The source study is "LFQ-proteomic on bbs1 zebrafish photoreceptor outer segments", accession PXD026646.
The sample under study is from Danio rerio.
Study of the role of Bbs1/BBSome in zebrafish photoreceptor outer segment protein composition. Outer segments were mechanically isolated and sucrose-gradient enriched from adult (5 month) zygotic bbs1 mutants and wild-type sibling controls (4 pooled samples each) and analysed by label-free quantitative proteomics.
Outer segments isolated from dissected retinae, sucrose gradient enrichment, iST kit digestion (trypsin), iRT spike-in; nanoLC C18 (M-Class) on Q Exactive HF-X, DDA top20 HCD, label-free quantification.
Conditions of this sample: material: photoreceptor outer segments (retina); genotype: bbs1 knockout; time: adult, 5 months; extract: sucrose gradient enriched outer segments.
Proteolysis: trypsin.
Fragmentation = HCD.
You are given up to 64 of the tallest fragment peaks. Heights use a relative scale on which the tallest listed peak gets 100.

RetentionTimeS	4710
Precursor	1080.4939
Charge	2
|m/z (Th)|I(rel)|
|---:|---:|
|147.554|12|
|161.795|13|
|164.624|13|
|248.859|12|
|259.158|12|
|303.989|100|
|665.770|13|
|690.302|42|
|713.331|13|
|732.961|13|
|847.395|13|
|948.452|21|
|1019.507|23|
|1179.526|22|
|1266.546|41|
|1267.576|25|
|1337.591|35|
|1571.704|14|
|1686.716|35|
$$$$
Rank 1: SLSSVDSFASC[+57.0215]ATDISEVER, probability 90%
Modified residues: carbamidomethylation on C11
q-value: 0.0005
Protein: Potassium voltage-gated channel subfamily B member 2 (kcnb2a, A0A8M2BAM8)
Taxon: Danio rerio
Precursor neutral mass: 2158.973 Da
Residues whose order the peaks leave open: S1-V5, S7-F8, D14-R20
Annotation: y11 = 1266.546 | y15 = 1686.716 | y12 = 1337.591 | y9 = 1019.507 | y10 = 1179.526 | y8 = 948.452 | y14 = 1571.704 | y7 = 847.395